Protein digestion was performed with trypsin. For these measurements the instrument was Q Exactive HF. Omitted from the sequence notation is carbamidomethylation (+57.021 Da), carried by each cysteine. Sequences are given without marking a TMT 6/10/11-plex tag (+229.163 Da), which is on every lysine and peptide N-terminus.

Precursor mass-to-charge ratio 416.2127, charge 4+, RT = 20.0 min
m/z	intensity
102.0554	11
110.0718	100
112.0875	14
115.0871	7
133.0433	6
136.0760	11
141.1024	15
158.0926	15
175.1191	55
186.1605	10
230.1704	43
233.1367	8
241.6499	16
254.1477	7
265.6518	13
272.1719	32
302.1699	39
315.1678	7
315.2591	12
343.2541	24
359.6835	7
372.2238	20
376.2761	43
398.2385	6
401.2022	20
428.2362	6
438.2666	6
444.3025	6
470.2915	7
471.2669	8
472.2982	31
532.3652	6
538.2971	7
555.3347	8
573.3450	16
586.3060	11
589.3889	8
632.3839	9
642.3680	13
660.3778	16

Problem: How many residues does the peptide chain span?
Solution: Residue count: 12.

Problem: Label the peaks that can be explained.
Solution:
mz,ion
102.06,imm(E)
110.07,imm(H)
112.09,imm(R-NH3)
158.09,y1-NH3
175.12,y1
230.17,intact tag
302.17,y5(2+)
315.26,a1
343.25,b1
359.68,y6(2+)
428.24,y3-NH3
444.30,a2
472.30,b2
555.33,b3-H2O
573.35,b3
586.31,y5-NH3
632.38,a4
642.37,b4-H2O
660.38,b4

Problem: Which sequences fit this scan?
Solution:
#1 IETSHM(+15.99)DGTNRR (prob. 0.99)

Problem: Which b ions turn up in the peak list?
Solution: b1, b2, b3 and b4.

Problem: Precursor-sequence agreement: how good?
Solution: Since the calculated m/z is 416.2111, the error works out to +3.8 ppm.